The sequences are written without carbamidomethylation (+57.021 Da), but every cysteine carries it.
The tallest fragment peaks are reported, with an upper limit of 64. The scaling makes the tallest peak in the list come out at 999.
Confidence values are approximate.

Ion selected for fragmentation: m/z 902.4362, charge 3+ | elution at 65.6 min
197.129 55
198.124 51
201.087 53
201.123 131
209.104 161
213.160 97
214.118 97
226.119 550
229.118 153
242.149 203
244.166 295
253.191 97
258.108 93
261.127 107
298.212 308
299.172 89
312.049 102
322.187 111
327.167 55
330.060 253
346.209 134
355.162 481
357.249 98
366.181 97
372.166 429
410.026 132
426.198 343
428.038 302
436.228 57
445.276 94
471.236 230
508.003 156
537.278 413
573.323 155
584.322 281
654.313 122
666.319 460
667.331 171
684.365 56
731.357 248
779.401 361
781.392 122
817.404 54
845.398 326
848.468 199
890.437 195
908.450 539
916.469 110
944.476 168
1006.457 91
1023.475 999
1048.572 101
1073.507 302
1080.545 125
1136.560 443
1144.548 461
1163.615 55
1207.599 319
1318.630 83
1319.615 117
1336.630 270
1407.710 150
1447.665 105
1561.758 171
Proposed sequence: AHYVLM(ox)NVEAPQEAIDELETNFR
Match probability: 99%
Elemental formula: C118H181N31O40S
Theoretical neutral mass: 2704.2803 Da
Mass error: +2.4 ppm
Backbone bonds with an ion: 19 of 22
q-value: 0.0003
Species: Klebsiella pneumoniae
Measured neutral mass: 2704.287 Da
Residues the ladder does not order: A1-H2, P11-Q12, F22-R23
Peak identities: 1023.475 y8, 226.119 internal-PQ, 908.450 y7, 355.162 internal-PQE, 1144.548 b10, 666.319 y5, 1136.560 y9, 372.166 b3, 537.278 y4, 779.401 y6, 426.198 internal-EAPQ, 845.398 b7, 1207.599 y10, 1073.507 b9, 584.322 b5, 1336.630 y11, 731.357 b6, 471.236 b4, 890.437 y7-H2O, 1561.758 y13, 944.476 b8, 209.104 b2, 229.118 internal-VE, 201.123 internal-VE-CO, 1080.545 b10-CH4SO, 654.313 internal-PQEAID, 1319.615 y11-NH3, 322.187 y2, 916.469 a8, 261.127 internal-LM(ox), 1447.665 y12-NH3, 213.160 internal-VL, 214.118 internal-NV, 366.181 b6++, 258.108 internal-QE, 1006.457 y8-NH3, 1318.630 y11-H2O, 436.228 y3, 817.404 a7, 201.087 internal-EA, 198.124 internal-PQ-CO

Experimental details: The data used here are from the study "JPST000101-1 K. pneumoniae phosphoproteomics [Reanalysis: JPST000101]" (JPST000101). Sample origin: Klebsiella pneumoniae. Sample details: extract: phosphopeptide enrichment. Proteolysis: trypsin. The mass spectrometer used for acquisition was TripleTOF 5600.